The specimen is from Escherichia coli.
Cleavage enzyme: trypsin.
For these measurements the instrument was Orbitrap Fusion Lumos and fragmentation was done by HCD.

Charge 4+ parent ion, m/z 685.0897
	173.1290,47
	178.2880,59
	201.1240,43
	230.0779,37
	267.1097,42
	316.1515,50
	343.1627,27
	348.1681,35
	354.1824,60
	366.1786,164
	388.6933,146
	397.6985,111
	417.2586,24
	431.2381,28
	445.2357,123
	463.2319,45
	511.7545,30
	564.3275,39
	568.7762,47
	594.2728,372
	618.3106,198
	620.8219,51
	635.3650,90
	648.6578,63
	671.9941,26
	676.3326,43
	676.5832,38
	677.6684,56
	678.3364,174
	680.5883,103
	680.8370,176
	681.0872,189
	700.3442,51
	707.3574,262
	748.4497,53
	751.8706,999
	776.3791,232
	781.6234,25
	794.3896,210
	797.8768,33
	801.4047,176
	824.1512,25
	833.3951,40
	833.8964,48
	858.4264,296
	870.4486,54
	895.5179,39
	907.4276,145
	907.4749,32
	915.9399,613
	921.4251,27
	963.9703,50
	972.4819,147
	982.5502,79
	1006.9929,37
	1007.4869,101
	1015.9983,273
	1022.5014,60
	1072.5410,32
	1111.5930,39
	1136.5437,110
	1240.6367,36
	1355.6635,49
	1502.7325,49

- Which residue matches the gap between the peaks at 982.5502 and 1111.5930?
  Difference 129.0428, in line with glutamate (E) (residue mass 129.0426).

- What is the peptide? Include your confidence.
  HEVPMLSLDNVFDEESFLAFNKR [near certain, 99%]

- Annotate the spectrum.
  417.2586 is y3, 564.3275 is y4, 635.3650 is y5, 748.4497 is y6, 895.5179 is y7, 982.5502 is y8, 1111.5930 is y9, 1240.6367 is y10, 620.8219 is y10^2, 1355.6635 is y11, 678.3364 is y11^2, 1502.7325 is y12, 751.8706 is y12^2, 801.4047 is y13^2, 858.4264 is y14^2, 915.9399 is y15^2, 972.4819 is y16^2, 648.6578 is y16^3, 1015.9983 is y17^2, 677.6684 is y17^3, 1072.5410 is y18^2, 267.1097 is b2, 366.1786 is b3, 463.2319 is b4, 594.2728 is b5, 707.3574 is b6, 354.1824 is b6^2, 794.3896 is b7, 397.6985 is b7^2, 907.4749 is b8, 1022.5014 is b9, 511.7545 is b9^2, 1136.5437 is b10, 568.7762 is b10^2, 618.3106 is b11^2, 907.4276 is y15-NH3^2, 963.9703 is y16-NH3^2, 1006.9929 is y17-H2O^2, 1007.4869 is y17-NH3^2, 348.1681 is b3-H2O, 776.3791 is b7-H2O, 388.6933 is b7-H2O^2, 445.2357 is b8-H2O^2, 680.5883 is parent-H2O^4, 680.8370 is parent-NH3^4, 173.1290 is internal-LS-CO, 201.1240 is internal-LS, 230.0779 is internal-DN, 316.1515 is internal-SLD, 343.1627 is internal-LDN, 681.0872 is parent-NH3^4 isotope

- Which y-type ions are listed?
  y3, y4, y5, y6, y7, y8, y9, y10, y11, y12, y13, y14, y15, y16, y17 and y18.

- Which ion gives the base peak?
  m/z 751.8706 is identified as y12^2, representing the last 12 residues (FDEESFLAFNKR), charge 2+.

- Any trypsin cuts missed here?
  It contains 1, located after K22.